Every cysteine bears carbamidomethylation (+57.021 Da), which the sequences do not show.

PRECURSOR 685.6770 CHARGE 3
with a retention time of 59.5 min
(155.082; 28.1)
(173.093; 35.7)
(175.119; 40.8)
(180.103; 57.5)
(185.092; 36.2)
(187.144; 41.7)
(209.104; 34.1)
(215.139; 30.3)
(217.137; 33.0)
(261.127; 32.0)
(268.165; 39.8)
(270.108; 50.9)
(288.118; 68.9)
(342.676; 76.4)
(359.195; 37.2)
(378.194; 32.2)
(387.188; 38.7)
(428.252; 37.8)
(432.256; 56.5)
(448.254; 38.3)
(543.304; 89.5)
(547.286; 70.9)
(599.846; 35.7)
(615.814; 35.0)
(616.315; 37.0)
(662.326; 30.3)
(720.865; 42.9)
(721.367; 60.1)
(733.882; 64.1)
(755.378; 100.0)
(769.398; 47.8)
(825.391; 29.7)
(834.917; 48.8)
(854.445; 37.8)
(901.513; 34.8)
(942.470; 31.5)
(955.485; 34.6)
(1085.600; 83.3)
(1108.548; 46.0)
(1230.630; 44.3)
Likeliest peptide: ATDVMAHVAGFTVAHDVSAR
Posterior probability: 99%
Other candidates: nothing close
Mods: none | Error: +4.3 ppm | Bonds covered: 13 of 19 | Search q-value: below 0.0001 | Source protein: Oxaloacetate tautomerase Fahd2a, mitochondrial (Fahd2a, Q3TC72) | Protein positions: 175-194 | Species: Mus musculus | Observed mass: 2054.009 Da | Order not shown by the fragments: A1-T2, H7-V8, A9-F11, V17-A19
Assignments:
755.378,y_7
342.676,y_6 2+
547.286,y_5
288.118,b_3
733.882,y_14 2+
432.256,y_4
270.108,b_3-H2O
834.917,y_16 2+
769.398,y_15 2+
1230.630,y_12
175.119,y_1
387.188,b_4
854.445,y_8
359.195,a_4
616.315,y_12 2+ iso1
173.093,b_2
615.814,y_12 2+
955.485,y_9
209.104,int(AH)
378.194,y_7 2+
825.391,b_8
155.082,b_2-H2O

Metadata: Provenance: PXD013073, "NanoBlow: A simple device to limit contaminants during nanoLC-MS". The material is from Mus musculus. Experimental condition: material: brain tryptic digest; dose: 100 ng peptide injected. Digestion: trypsin. MS instrument: Q Exactive | fragmentation: HCD.